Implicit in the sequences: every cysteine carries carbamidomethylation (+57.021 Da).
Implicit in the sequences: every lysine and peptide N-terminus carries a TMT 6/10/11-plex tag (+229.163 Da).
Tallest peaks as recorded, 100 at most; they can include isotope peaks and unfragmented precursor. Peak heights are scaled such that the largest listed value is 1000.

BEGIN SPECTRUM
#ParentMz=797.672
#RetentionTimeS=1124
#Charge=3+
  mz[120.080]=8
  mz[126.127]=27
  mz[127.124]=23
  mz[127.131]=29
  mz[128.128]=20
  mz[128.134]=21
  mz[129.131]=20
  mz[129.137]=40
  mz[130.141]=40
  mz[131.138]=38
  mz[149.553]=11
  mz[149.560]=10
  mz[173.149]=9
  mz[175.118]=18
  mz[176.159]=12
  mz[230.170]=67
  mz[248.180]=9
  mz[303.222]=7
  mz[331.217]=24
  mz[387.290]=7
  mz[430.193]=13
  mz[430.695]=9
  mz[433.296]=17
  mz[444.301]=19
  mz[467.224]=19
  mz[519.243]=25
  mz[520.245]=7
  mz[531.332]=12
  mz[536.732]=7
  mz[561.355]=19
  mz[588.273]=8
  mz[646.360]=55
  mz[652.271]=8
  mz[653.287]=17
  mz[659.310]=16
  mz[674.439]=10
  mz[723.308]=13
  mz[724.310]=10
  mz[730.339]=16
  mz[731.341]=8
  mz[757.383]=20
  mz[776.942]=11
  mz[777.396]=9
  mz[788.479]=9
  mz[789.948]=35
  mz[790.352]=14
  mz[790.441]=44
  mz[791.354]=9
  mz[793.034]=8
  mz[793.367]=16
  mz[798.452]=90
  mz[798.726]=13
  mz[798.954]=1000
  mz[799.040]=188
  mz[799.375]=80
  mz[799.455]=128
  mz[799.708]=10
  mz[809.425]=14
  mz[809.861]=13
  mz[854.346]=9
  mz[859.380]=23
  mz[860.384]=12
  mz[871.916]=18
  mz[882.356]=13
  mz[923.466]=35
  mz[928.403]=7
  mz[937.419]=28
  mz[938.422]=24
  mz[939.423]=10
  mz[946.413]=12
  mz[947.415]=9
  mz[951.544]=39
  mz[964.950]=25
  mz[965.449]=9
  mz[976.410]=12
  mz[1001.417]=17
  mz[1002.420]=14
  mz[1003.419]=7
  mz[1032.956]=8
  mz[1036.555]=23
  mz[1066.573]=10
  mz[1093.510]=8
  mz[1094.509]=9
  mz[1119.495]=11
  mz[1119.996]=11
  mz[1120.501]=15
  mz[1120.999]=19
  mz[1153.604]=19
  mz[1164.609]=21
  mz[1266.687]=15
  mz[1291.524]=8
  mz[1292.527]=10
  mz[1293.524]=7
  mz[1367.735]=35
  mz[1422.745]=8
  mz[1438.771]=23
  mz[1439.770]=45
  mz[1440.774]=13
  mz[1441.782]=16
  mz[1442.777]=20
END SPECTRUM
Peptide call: ECPNESCGAGVFMASM[+15.9949]QDR
Probability correct: 0.99
Modifications: oxidation on M16
Calculated mass: 2389.9962 Da
Share of listed intensity explained: 23%
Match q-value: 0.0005
Fragment assignments: 120.08: imm(F), 126.13: reporter ion, 127.12: reporter ion, 127.13: reporter ion, 128.13: reporter ion, 128.13: reporter ion, 129.13: reporter ion, 129.14: reporter ion, 130.14: reporter ion, 131.14: reporter ion, 175.12: y1, 230.17: whole tag, 331.22: a1, 519.24: b2, 520.25: b2 13C, 588.27: y5-64, 652.27: y5, 659.31: y6-64, 723.31: y6, 724.31: y6 13C, 730.34: b4, 731.34: b4 13C, 790.35: y7-64, 791.35: y7-64 13C, 854.35: y7, 859.38: b5, 860.38: b5 13C, 928.40: b6-18, 937.42: y8-64, 938.42: y8-64 13C, 939.42: y8-64 13C2, 946.41: b6, 947.42: b6 13C, 1001.42: y8, 1002.42: y8 13C, 1003.42: y8 13C2, 1093.51: y10-64, 1094.51: y10-64 13C, 1291.52: b10, 1292.53: b10 13C, 1293.52: b10 13C2

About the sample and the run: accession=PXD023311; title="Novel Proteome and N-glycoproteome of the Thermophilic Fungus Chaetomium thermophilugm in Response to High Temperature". Organism: Thermochaetoides thermophila. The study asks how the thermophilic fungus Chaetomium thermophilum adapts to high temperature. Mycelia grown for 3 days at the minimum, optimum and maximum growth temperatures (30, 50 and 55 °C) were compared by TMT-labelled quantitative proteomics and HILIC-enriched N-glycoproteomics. Experimental condition: strain: CGMCC 3.17990; material: mycelium; medium: CCM medium; time: 3 days growth; temperature: 30, 50 and 55 °C mixed in one TMT set; fraction: 8. For digestion, trypsin was used. Peptides were fragmented with HCD and the spectra were recorded on Q Exactive Plus.